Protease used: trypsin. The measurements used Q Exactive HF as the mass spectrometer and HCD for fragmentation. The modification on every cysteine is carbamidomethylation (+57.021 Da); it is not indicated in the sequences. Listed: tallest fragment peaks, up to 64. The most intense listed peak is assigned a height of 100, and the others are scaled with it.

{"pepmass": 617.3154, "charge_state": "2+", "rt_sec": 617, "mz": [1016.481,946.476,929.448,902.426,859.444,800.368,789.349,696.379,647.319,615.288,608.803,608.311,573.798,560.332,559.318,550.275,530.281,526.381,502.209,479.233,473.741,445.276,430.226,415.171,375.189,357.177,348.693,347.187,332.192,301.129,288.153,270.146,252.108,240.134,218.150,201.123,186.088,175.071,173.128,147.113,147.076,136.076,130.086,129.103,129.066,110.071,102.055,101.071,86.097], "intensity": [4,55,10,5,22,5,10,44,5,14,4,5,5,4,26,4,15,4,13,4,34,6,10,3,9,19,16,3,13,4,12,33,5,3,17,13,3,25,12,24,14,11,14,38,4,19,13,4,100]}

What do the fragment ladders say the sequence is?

The precursor ion at m/z 617.3154 carries charge 2+, so its neutral mass is 1232.616 Da.

y ladder as read from the C-terminus, with water plus a proton (19.018) as the base:
y1 147.113: +128.095 = K
y2 218.150: +71.037 = A
y3 332.192: +114.042 = N
y4 445.276: +113.084 = L/I
y5 559.318: +114.042 = N
y6 696.379: +137.061 = H
y7 859.444: +163.065 = Y
y8 946.476: +87.032 = S
Gap from the last y ion to MH+: 287.15 = perhaps M + R (order unknown)

Series: b; read from: N-terminus; start: a proton (1.007):
b2 175.071: +174.064 = a gap consistent with S + S
b3 288.153: +113.082 = L/I
b4 375.189: +87.036 = S
b ion 789.349: +414.160 = a stretch of undetermined residues
b ion 902.426: +113.077 = L/I
b ion 1016.481: +114.055 = N
MH+ less water exceeds the last b ion by 199.13, corresponding to perhaps A + K (order unknown)

Combined: <174.064>LSYHNLNAK. These steps give only the mass of each gap. I and L are not distinguished.

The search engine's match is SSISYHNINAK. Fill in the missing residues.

The gap of 174.064 is SS, calculated 174.064.
Peptide mass: 1232.615 Da (calculated).

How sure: 99%
Labelled peaks:
immonium L/I	86.097
immonium H	110.071
y1-H2O	129.103
y1-NH3	130.086
immonium Y	136.076
a2	147.076
y1	147.113
b2	175.071
NA internal	186.088
y2-NH3	201.123
y2	218.150
HN internal	252.108
b3-H2O	270.146
b3	288.153
YH internal	301.129
y3	332.192
y6++	348.693
b4-H2O	357.177
b4	375.189
YHN internal	415.171
y7++	430.226
y4	445.276
y8++	473.741
HNIN internal	479.233
y9++	530.281
y5	559.318
y10++	573.798
parent-H2O++	608.311
parent-NH3++	608.803
y6	696.379
b7	789.349
y7	859.444
b8	902.426
y8-NH3	929.448
y8	946.476
b9	1016.481